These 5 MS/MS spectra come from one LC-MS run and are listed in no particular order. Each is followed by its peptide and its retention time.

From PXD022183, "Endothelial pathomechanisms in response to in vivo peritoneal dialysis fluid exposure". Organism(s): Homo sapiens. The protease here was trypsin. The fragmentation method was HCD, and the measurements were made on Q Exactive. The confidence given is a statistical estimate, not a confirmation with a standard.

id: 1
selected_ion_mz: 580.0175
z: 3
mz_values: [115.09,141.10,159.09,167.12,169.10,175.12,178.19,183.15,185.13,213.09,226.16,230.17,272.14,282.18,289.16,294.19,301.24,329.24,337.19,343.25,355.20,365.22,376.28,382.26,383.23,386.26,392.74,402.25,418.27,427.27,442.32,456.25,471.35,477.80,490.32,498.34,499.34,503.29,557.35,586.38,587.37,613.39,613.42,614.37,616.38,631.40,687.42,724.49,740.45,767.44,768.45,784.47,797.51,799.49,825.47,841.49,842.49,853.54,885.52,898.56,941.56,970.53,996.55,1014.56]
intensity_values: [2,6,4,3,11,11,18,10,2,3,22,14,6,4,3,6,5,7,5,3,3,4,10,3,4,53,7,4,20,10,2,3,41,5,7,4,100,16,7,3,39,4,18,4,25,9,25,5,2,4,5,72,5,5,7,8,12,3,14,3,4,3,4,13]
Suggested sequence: VGIPK(tmt)ETPALTINR
Reliability: firm
Fragment annotation:
- y7, 784.47
- y5, 616.38
- y6, 687.42
- b6-H2O^2, 418.27
- y4, 503.29
- y8, 885.52
- tag ion, 230.17
- y9, 1014.56
- y1, 175.12
- b6^2, 427.27
- y7^2, 392.74
- y2-NH3, 272.14
- b7^2, 477.80
- b5, 724.49
- internal PAL, 282.18
- y7-NH3, 767.44
- y9-H2O, 996.55
- y3, 402.25
- internal TPAL, 383.23
- y2, 289.16
- b6, 853.54
Eluted at 79.0 min

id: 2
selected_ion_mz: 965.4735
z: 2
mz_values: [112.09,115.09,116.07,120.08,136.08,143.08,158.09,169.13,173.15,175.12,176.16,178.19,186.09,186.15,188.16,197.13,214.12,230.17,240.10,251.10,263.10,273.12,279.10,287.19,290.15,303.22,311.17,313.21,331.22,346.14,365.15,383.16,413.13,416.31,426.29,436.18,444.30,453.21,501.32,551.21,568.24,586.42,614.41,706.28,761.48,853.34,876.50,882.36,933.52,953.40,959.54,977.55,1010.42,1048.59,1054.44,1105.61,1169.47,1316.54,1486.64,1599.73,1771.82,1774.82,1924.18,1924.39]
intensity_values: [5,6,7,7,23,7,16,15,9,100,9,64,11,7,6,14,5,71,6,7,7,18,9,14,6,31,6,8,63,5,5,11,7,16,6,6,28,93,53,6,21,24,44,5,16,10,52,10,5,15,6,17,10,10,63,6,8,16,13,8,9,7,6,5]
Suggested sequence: (tmt)-TLGLFDTAGQEDYDR
Reliability: firm
Fragment annotation:
- y1, 175.12
- y3, 453.21
- tag ion, 230.17
- b1, 331.22
- y9, 1054.44
- b3, 501.32
- b6, 876.50
- b4, 614.41
- a1, 303.22
- b2, 444.30
- a4, 586.42
- immonium Y, 136.08
- y4, 568.24
- y2-NH3, 273.12
- b7, 977.55
- y11, 1316.54
- b5, 761.48
- y1-NH3, 158.09
- a2, 416.31
- y8, 953.40
- y13, 1486.64
- internal GQ, 186.09
- y7, 882.36
- b8, 1048.59
- internal DY, 279.10
- y14, 1599.73
- y10, 1169.47
- immonium F, 120.08
- internal FD, 263.10
- internal DY-CO, 251.10
- y4-NH3, 551.21
- b9, 1105.61
- y3-NH3, 436.18
- y2, 290.15
- b2-H2O, 426.29
- b7-H2O, 959.54
- immonium R-NH3, 112.09
Eluted at 86.2 min

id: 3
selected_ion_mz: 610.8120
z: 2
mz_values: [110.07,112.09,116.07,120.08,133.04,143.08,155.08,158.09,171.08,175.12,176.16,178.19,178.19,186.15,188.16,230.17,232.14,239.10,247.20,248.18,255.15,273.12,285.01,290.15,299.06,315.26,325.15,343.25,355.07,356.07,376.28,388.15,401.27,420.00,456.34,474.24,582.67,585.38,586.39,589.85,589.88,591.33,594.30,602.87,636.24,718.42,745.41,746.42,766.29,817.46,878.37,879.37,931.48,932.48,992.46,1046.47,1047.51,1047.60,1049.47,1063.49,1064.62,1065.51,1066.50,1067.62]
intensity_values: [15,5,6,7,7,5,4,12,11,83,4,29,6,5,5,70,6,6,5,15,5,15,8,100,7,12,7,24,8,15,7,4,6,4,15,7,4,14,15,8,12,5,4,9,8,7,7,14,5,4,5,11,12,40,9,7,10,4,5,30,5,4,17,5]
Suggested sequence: (tmt)-LLEC(cam)ADDR
Reliability: firm
Fragment annotation:
- y2, 290.15
- y1, 175.12
- tag ion, 230.17
- b1, 343.25
- y2-NH3, 273.12
- b2, 456.34
- b3, 585.38
- y1-NH3, 158.09
- a1, 315.26
- b6, 931.48
- y5, 636.24
- immonium C(cam), 133.04
- b4, 745.41
- immonium R-NH3, 112.09
- y7, 878.37
- y3-NH3, 388.15
Eluted at 58.6 min

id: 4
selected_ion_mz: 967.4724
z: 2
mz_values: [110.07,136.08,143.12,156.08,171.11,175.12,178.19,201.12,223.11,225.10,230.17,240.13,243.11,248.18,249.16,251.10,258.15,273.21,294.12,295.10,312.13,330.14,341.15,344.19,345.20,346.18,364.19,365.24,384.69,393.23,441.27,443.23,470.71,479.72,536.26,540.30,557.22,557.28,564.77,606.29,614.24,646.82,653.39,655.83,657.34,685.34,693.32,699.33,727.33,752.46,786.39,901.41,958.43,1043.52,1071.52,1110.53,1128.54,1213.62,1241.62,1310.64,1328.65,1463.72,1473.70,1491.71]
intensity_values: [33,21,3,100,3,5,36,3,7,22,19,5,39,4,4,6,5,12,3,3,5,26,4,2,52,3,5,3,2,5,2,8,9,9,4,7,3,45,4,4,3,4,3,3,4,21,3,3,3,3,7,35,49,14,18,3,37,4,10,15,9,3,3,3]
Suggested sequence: (tmt)-DPDQTDGLGLSYLSSH
Reliability: firm
Fragment annotation:
- y1, 156.08
- b1, 345.20
- b7, 958.43
- b3, 557.28
- y2, 243.11
- b9, 1128.54
- b6, 901.41
- immonium H, 110.07
- y3, 330.14
- y2-H2O, 225.10
- b4, 685.34
- immonium Y, 136.08
- tag ion, 230.17
- b8, 1071.52
- b11-H2O, 1310.64
- a8, 1043.52
- b10, 1241.62
- b11, 1328.65
- y4, 443.23
- internal SY-CO, 223.11
- b5, 786.39
- internal SY, 251.10
- internal LSY, 364.19
- internal GLS-H2O, 240.13
- y3-H2O, 312.13
- internal GLS, 258.15
- a10, 1213.62
- internal PDQ, 341.15
- y5, 606.29
- a4, 657.34
- b9-H2O, 1110.53
- internal GL, 171.11
- internal PDQTD, 557.22
- internal LSY-H2O, 346.18
- a12, 1463.72
- y6, 693.32
- internal LS, 201.12
- b12, 1491.71
- internal GL-CO, 143.12
- b12-H2O, 1473.70
- internal PDQTDG, 614.24
Eluted at 80.7 min

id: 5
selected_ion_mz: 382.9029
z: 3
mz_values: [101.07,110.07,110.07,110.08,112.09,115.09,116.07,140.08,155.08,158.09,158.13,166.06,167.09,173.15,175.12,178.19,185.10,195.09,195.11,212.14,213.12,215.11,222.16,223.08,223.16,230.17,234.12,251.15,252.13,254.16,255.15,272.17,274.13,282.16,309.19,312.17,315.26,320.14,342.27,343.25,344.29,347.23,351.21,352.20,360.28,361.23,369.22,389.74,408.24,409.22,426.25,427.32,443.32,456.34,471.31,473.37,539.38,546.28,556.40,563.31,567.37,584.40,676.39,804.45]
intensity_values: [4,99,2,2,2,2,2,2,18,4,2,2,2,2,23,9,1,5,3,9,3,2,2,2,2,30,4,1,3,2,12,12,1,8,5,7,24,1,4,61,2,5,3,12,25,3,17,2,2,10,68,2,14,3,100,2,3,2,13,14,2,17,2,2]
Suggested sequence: (tmt)-IQLHGPPR
Reliability: firm
Fragment annotation:
- b2, 471.31
- immonium H, 110.07
- y4, 426.25
- b1, 343.25
- tag ion, 230.17
- a1, 315.26
- y1, 175.12
- internal GP, 155.08
- b3, 584.40
- y3, 369.22
- y5, 563.31
- a2, 443.32
- a3, 556.40
- y3-NH3, 352.20
- y2, 272.17
- y2-NH3, 255.15
- y4-NH3, 409.22
- y5^2, 282.16
- internal HG, 195.09
- immonium Q, 101.07
- y1-NH3, 158.09
- b4^2, 361.23
- internal GPP, 252.13
- y3-H2O, 351.21
- internal PP, 195.11
- y6, 676.39
- internal HG-CO, 167.09
- immonium R-NH3, 112.09
- b5^2, 389.74
- b3-NH3, 567.37
- y5-NH3, 546.28
- internal LH-CO, 223.16
- y7, 804.45
- y2-H2O, 254.16
- y4-H2O, 408.24
- internal LH, 251.15
Eluted at 48.8 min